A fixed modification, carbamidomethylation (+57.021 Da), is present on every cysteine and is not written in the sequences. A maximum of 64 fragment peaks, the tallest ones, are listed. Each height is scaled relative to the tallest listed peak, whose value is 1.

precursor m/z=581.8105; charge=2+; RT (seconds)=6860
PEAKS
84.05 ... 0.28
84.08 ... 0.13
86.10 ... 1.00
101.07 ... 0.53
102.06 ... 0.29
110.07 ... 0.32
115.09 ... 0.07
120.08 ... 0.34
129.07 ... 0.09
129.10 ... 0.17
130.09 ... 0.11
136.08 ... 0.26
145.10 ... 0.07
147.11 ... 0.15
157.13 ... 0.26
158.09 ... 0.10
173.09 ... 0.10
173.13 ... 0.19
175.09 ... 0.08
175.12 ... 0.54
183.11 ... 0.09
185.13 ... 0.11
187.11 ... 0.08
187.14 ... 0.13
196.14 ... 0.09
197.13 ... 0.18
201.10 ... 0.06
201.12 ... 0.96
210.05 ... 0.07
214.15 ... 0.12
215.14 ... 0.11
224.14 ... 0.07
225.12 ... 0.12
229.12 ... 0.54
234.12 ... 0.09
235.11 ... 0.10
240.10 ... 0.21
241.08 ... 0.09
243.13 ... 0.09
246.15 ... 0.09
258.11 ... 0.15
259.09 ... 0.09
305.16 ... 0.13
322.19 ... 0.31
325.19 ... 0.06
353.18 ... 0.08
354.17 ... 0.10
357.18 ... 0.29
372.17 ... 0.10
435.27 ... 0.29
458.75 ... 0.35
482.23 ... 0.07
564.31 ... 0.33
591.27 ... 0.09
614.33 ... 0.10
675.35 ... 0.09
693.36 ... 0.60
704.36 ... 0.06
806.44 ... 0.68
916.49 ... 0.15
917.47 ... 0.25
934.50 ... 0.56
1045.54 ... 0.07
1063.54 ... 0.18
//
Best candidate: VEQLEEIFR (confidence 99%)
Modified residues: none
Formula: C52H83N13O17
Calculated monoisotopic mass: 1161.6030 Da
Precursor mass error: +3.0 ppm
Share of listed intensity explained: 72%
Cleavages seen: 8 of 8
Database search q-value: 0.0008
Source protein: Vitellogenin-4 (vit-4, P18947)
Protein positions: 330-338
Precursor neutral mass: 1161.606 Da
Residues whose order the peaks leave open: none
Identified fragments:
- immonium E-H2O, 84.05
- immonium L/I, 86.10
- immonium Q, 101.07
- immonium E, 102.06
- immonium F, 120.08
- y1-NH3, 158.09
- y1, 175.12
- a2, 201.12
- internal LE-CO, 215.14
- internal LE-H2O, 225.12
- b2, 229.12
- internal EQ-H2O, 240.10
- internal EE-H2O, 241.08
- internal LE, 243.13
- internal EQ, 258.11
- internal EE, 259.09
- y2-NH3, 305.16
- y2, 322.19
- internal LEE-H2O, 354.17
- b3, 357.18
- internal LEE, 372.17
- y3, 435.27
- y7-H2O++, 458.75
- y4, 564.31
- y5-H2O, 675.35
- y5, 693.36
- y6, 806.44
- y7-H2O, 916.49
- y7-NH3, 917.47
- y7, 934.50
- y8, 1063.54

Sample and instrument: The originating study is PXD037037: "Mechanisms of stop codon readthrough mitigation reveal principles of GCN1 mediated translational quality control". The study's record names Caenorhabditis elegans and Homo sapiens. Peptides were generated by digestion with trypsin. For these measurements the instrument was Q Exactive HF and fragmentation was done by HCD.